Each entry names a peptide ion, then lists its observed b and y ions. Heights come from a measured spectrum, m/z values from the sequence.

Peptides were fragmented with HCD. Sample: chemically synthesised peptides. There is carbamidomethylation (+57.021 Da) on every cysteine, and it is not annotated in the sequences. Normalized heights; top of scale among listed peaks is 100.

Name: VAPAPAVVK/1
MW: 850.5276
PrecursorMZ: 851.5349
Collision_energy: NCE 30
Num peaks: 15
147.113 2 y1+
171.113 2 b2+
246.181 5 y2+
268.166 38 b3+
339.203 15 b4+
345.250 7 y3+
416.287 1 y4+
436.255 35 b5+
507.293 15 b6+
513.340 100 y5+
584.377 5 y6+
606.361 27 b7+
681.429 89 y7+
705.429 16 b8+
752.466 11 y8+

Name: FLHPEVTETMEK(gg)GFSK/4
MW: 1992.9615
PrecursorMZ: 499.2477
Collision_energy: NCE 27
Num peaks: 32
147.113 46 y1+
234.145 38 y2+
261.160 19 b2+
312.661 22 b5++
340.690 20 y5++
362.195 12 b6++
381.213 21 y3+
398.219 78 b3+
405.211 8 y6++
412.719 13 b7++
438.235 100 y4+
470.731 54 y7++
477.240 26 b8++
521.255 40 y8++
527.764 29 b9++
532.924 22 y13+++
578.610 24 y14+++
585.777 14 y9++
616.305 36 y15+++
616.626 25 b15+++
624.314 58 b5+
636.300 35 y10++
680.373 80 y5+
685.835 13 y11++
723.382 54 b6+
798.882 50 y13++
809.415 74 y6+
824.430 33 b7+
940.456 23 y7+
953.473 38 b8+
1041.503 18 y8+
1054.520 33 b9+

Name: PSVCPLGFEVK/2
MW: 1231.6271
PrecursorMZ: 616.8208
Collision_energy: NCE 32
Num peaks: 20
147.113 29 y1+
185.092 54 b2+
246.181 25 y2+
284.160 24 b3+
375.224 9 y3+
395.229 3 y7++
444.191 21 b4+
475.244 9 y8++
522.292 8 y4+
541.244 3 b5+
579.314 25 y5+
654.328 3 b6+
692.398 8 y6+
711.349 7 b7+
789.451 100 y7+
858.418 5 b8+
949.481 46 y8+
987.460 9 b9+
1048.550 24 y9+
1135.582 36 y10+

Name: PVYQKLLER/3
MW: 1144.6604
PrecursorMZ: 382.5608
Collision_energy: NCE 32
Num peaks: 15
175.119 67 y1+
197.128 41 b2+
304.162 30 y2+
329.716 3 y5++
360.192 13 b3+
393.745 4 y6++
417.246 100 y3+
475.277 13 y7++
488.250 9 b4+
524.811 6 y8++
530.330 92 y4+
616.345 3 b5+
658.425 77 y5+
786.483 39 y6+
949.547 9 y7+

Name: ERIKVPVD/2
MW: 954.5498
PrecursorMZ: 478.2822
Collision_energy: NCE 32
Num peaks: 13
134.045 3 y1+
233.113 7 y2+
286.151 6 b2+
313.703 10 b5++
330.166 57 y3+
362.229 75 b6++
399.235 2 b3+
411.763 47 b7++
413.761 10 y7++
429.234 3 y4+
527.330 34 b4+
626.398 100 b5+
723.451 4 b6+

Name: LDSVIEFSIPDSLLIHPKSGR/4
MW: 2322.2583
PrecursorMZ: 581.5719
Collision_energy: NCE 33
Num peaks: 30
175.119 3 y1+
229.118 9 b2+
232.140 1 y2+
272.664 5 y5++
316.150 7 b3+
319.172 4 y3+
341.193 7 y6++
397.735 4 y7++
415.219 10 b4+
440.586 42 y12+++
447.267 1 y4+
454.277 8 y8++
510.819 1 y9++
528.303 4 b5+
544.320 50 y5+
554.335 26 y10++
611.849 23 y11++
657.345 6 b6+
660.375 100 y12++
681.379 39 y6+
716.917 3 y13++
794.463 22 y7+
804.414 1 b7+
833.967 3 y15++
891.446 2 b8+
898.489 1 y16++
907.547 12 y8+
1107.663 3 y10+
1222.690 1 y11+
1319.743 1 y12+

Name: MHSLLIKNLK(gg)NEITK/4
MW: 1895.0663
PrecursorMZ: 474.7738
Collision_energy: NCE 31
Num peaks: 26
147.113 55 y1+
235.115 24 b4++
248.160 86 y2+
269.107 100 b2+
356.139 25 b3+
361.245 52 y3+
423.738 6 y6++
431.588 10 b10+++
438.930 6 y10+++
480.280 16 y7++
490.287 37 y4+
525.810 18 b9++
537.301 7 y8++
582.307 73 b5+
589.016 35 y14+++
601.349 58 y9++
604.330 91 y5+
646.879 9 b10++
657.891 35 y10++
695.391 39 b6+
714.433 15 y11++
768.422 9 b12++
823.486 6 b7+
937.529 8 b8+
959.552 12 y7+
1073.595 7 y8+

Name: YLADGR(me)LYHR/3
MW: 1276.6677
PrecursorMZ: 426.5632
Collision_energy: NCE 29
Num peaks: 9
175.119 13 y1+
277.155 5 b2+
408.235 53 y6++
465.749 10 y7++
475.241 2 y3+
501.267 100 y8++
557.809 47 y9++
588.325 3 y4+
690.357 1 b6+

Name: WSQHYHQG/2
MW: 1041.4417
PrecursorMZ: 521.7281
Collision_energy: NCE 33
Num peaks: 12
204.098 68 y2+
341.157 100 y3+
420.183 98 b6++
428.688 74 y7++
484.212 23 b7++
504.220 54 y4+
539.236 19 b4+
641.279 67 y5+
702.299 25 b5+
769.338 37 y6+
839.358 100 b6+
856.370 93 y7+

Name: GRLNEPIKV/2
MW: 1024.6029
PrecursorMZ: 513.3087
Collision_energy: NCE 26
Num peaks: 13
118.086 1 y1+
246.181 32 y2+
285.653 1 b5++
334.180 11 b6++
390.722 2 b7++
441.257 2 b4+
454.769 3 b8++
456.318 8 y4+
570.299 24 b5+
667.352 5 b6+
780.436 100 b7+
812.488 1 y7+
908.531 2 b8+

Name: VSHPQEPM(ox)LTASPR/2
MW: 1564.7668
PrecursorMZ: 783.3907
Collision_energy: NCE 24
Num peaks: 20
175.119 2 y1+
272.172 4 y2+
324.167 90 b3+
359.204 3 y3+
430.241 2 y4+
531.289 3 y5+
549.278 5 b5+
621.811 60 y11++
644.373 2 y6+
678.321 22 b6+
690.340 70 y12++
733.856 10 y13++
775.373 4 b7+
888.461 27 y8+
1017.503 5 y9+
1035.493 3 b9+
1145.562 5 y10+
1207.578 2 b11+
1242.615 100 y11+
1294.610 2 b12+

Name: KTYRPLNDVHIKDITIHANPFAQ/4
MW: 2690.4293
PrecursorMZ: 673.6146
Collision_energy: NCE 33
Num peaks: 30
147.076 100 y1+
218.114 38 y2+
462.235 4 y4+
489.281 2 b12+++
494.764 6 b8++
544.298 4 b9++
549.314 2 b4+
565.318 2 b14+++
599.000 1 b15+++
612.828 30 b10++
669.370 14 b11++
682.381 16 b17+++
706.060 22 b18+++
733.417 4 b12++
734.401 2 y13++
744.075 65 b19+++
767.082 1 y20+++
776.425 19 b20+++
790.931 3 b13++
825.448 9 b21+++
847.473 2 b14++
849.127 3 b22+++
897.997 3 b15++
954.539 6 b16++
988.521 13 b8+
1023.068 3 b17++
1058.587 4 b18++
1087.589 5 b9+
1115.608 4 b19++
1224.648 1 b10+